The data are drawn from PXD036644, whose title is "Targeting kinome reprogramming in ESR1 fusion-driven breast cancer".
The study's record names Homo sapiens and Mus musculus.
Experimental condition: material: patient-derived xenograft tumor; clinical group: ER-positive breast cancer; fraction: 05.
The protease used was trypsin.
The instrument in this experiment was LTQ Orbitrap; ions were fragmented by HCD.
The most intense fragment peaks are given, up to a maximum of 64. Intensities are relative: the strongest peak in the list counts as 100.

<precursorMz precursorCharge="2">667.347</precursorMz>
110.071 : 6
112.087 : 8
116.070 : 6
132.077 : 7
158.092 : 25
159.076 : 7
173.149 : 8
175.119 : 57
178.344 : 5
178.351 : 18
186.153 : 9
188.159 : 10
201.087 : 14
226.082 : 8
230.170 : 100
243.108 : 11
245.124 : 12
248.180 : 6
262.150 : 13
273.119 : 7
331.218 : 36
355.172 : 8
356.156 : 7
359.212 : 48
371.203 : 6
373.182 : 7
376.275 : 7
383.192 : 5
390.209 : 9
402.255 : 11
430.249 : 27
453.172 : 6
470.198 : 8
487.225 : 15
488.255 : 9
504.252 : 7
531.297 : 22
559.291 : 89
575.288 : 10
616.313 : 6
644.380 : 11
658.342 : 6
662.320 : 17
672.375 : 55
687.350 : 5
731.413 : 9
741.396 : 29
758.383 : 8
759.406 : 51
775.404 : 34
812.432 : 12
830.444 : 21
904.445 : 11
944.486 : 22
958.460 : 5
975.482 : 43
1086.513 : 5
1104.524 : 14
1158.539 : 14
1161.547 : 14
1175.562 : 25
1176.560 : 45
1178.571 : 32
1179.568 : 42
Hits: {"[+229.1629]-EAELSANQSR": "99%"}
Mods: a TMT 6/10/11-plex tag on the N-terminus | Formula: C51[13C]4H93N16[15N]O21 | Calculated monoisotopic mass: 1332.6836 Da
Explained peaks: y1 = 175.12, y2 = 262.15, y3 = 390.21, y4 = 504.25, y5 = 575.29, y6 = 662.32, y7 = 775.40, y8 = 904.45, y9 = 975.48, b1 = 359.21, b2 = 430.25, b3 = 559.29, b4 = 672.38, b5 = 759.41, b6 = 830.44, b7 = 944.49, y1-NH3 = 158.09, y2-NH3 = 245.12, y3-NH3 = 373.18, y4-NH3 = 487.23, y7-NH3 = 758.38, y9-NH3 = 958.46, b5-H2O = 741.40, b6-H2O = 812.43, a1 = 331.22, a2 = 402.26, a3 = 531.30, a4 = 644.38, a5 = 731.41, p-H2O(2+) = 658.34, int. SA = 159.08, int. AE = 201.09, int. NQ = 243.11, int. SAN = 273.12, Imm-R-NH3 = 112.09, intact tag = 230.17